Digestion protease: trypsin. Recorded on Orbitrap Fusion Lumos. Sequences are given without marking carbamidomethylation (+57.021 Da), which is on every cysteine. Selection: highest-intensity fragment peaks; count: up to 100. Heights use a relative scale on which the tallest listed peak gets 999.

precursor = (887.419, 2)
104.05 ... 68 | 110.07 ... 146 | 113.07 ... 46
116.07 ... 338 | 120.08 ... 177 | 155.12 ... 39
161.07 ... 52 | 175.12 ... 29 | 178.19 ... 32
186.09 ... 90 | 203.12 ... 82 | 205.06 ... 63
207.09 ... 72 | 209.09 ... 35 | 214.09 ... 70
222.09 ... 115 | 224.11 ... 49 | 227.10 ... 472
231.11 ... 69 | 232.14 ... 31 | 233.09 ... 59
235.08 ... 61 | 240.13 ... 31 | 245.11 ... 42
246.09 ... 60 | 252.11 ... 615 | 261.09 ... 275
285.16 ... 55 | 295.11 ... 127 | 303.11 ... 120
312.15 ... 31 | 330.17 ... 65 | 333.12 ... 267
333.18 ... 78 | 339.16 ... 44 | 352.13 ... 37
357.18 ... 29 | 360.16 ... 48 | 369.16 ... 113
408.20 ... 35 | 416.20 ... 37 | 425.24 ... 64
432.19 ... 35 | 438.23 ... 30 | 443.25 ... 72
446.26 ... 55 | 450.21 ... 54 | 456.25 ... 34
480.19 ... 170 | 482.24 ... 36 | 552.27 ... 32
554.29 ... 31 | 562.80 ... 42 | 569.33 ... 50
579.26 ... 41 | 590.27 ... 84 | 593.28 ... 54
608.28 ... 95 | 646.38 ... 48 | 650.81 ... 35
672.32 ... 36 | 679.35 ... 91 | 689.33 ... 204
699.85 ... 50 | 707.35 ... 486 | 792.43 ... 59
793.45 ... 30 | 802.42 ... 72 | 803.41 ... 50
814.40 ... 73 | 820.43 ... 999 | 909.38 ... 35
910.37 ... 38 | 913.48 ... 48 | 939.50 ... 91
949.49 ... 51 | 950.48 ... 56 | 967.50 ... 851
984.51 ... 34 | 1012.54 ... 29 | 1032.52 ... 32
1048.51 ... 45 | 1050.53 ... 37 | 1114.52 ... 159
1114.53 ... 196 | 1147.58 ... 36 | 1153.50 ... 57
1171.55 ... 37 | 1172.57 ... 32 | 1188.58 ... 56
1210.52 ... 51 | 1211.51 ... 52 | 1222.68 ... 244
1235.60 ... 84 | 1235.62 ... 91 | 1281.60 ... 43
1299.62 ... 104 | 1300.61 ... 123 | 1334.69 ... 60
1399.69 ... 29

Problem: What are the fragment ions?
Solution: y1 +P 116.07, y2 +E 245.11, b2 +HN 252.11, b4 +PT 450.21, b6 +GT 608.28, b7 +V 707.35, b8 +L 820.43, b9 +F 967.50, b10 +M[+15.9949] 1114.53, b11 +G 1171.55, b12 +Q 1299.62, b13^2 +V 699.85, y2-H2O 227.10, b2-NH3 235.08, b6-H2O 590.27, b7-H2O 689.33, b8-H2O 802.42, b8-NH3 803.41, b9-H2O 949.49, b10-CH4SO 1050.53, b12-CH4SO 1235.62, b12-H2O 1281.60, b13-CH4SO 1334.69, a2 224.11, a7 679.35, a8 792.43, a9 939.50, int. GQ 186.09, int. VM-CO 203.12, int. M[+15.9949]G 205.06, int. VM 231.11, int. ME-CO 233.09, int. ME 261.09, int. GQV 285.16, int. FM[+15.9949] 295.11, int. M[+15.9949]GQ 333.12, int. FM[+15.9949]G 352.13, int. PTGT 357.18, int. VME 360.16, int. LFM[+15.9949] 408.20, int. GQVM 416.20, int. M[+15.9949]GQV 432.19, int. PTGTV 456.25, int. FM[+15.9949]GQ 480.19, int. PTGTVL 569.33, immonium M 104.05, immonium H 110.07, immonium F 120.08

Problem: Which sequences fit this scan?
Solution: {"HNPTGTVLFM[+15.9949]GQVMEP": "very strong"}

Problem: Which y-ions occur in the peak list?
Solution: y1 and y2.

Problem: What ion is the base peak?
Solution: The signal at m/z 820.43 is annotated b8: the first 8 residues (HNPTGTVL), charge 1+.

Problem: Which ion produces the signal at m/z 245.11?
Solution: What appears at m/z 245.11 is y2, namely the last 2 residues (EP), charge 1+.